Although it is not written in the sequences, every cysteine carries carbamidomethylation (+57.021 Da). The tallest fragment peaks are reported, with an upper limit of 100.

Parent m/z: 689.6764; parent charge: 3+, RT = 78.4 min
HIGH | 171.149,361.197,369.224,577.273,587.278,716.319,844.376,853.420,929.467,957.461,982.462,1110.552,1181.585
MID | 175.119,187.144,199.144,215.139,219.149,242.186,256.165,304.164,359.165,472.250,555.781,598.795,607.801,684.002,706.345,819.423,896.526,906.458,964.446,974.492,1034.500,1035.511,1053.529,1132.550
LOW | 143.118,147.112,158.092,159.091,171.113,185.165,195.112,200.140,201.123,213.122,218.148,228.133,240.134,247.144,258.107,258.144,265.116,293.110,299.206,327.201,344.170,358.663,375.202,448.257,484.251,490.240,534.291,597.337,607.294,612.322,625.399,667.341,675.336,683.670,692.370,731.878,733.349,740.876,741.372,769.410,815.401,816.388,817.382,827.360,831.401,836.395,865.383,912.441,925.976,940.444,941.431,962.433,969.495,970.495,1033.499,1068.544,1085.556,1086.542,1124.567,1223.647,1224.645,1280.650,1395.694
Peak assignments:
y1 +R	175.119
y2 +W	361.197
y3 +E	490.240
y4 +S	577.273
y6 +YI	853.420
y7 +E	982.462
y8 +K	1110.552
y8^2	555.781
y9 +L	1223.647
y9^2	612.322
y11^2 +EQ	740.876
y14^2 +DLD	912.441
b3 +RSD	359.165
b4 +L	472.250
b5 +D	587.278
b6 +E	716.319
b6^2	358.663
b7 +Q	844.376
b8 +L	957.461
b9 +K	1085.556
b10^2 +E	607.801
y1-NH3	158.092
y2-NH3	344.170
y6-NH3	836.395
y7-H2O	964.446
y10-H2O^2	667.341
b7-NH3	827.360
b8-NH3	940.444
b10-H2O^2	598.795
a7	816.388
a8	929.467
p-H2O^3	683.670
p-NH3^3	684.002
int IS	201.123
int KE-H2O	240.134
int LK	242.186
int EQ	258.107
int KE	258.144
int EY-CO	265.116
int EY	293.110
int LKEY	534.291
Imm-W	159.091
y11^2 isotope	741.372
y9 isotope	1224.645
Putative peptide: RSDLDEQLKEYISEWR
Match confidence: confident, 99%
Modifications: none | Precursor error: +0.2 ppm | Explained intensity: 59% | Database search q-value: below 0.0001 | Precursor neutral mass: 2066.007 Da
Likely co-fragmented peptide: FVGLM[+15.9949]SMIDPPR (2+, m/z 689.85): b2 247.144, b3 304.164, y3 369.224, y4 484.251, y5 597.337, y7 815.401, y10 1132.550

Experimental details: The origin of the sample is Nasonia vitripennis. Digestion was done with trypsin. Spectrometer: Q Exactive HF.